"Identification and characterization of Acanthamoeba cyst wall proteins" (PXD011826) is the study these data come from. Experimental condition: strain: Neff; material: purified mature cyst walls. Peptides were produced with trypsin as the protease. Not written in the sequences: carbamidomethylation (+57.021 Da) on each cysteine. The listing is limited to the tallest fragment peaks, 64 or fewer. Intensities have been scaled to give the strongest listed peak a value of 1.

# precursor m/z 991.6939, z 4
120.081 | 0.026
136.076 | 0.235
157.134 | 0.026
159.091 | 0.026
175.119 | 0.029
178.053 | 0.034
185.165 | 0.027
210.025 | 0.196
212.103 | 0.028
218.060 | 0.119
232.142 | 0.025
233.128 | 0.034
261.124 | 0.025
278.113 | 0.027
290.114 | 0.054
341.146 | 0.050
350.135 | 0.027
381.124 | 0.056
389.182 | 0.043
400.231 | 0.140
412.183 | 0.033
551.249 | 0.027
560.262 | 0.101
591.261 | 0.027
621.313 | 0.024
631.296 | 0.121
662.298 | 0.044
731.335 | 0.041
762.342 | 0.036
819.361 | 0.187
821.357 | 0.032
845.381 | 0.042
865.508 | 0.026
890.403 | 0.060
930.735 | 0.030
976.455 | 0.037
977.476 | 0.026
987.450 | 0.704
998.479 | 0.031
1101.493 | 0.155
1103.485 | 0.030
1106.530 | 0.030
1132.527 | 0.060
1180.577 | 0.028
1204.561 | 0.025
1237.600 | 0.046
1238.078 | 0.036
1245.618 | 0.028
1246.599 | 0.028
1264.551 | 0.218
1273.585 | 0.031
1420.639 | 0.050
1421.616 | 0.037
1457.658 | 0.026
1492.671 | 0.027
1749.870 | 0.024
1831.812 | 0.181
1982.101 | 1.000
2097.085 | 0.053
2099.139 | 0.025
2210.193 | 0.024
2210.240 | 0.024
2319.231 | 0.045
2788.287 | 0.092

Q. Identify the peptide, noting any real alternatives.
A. GCYPIATNVGVLYADASGCYPNEAGVYNPAGMACPAGR
ID confidence: confident, 99%

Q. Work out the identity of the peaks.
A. 175.119 [y1 +R] | 232.142 [y2 +G] | 400.231 [y4 +PA] | 560.262 [y5 +C] | 631.296 [y6 +A] | 762.342 [y7 +M] | 819.361 [y8 +G] | 890.403 [y9 +A] | 987.450 [y10 +P] | 1101.493 [y11 +N] | 551.249 [y11 2+] | 1264.551 [y12 +Y] | 1420.639 [y14 +GV] | 1831.812 [y18] | 218.060 [b2 +GC] | 381.124 [b3 +Y] | 591.261 [b5 +PI] | 662.298 [b6 +A] | 976.455 [b9 +TNV] | 1132.527 [b11 +GV] | 1245.618 [b12 +L] | 1457.658 [y28-NH3 2+] | 212.103 [int. PN] | 233.128 [int. YP-CO] | 261.124 [int. YP] | 278.113 [int. YN] | 341.146 [int. PNE] | 350.135 [int. YAD] | 412.183 [int. PNEA] | 136.076 [immonium Y]

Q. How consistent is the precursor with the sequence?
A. The calculated m/z is 991.6944, so the error is -0.5 ppm.

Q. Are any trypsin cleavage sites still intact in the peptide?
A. Missed sites: 0.

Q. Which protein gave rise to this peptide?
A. Uncharacterized protein (ACA1_394280, L8H0E7), residues 183 to 220; it is shared, with other genes numbering 2.

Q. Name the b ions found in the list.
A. b2, b3, b5, b6, b9, b11 and b12.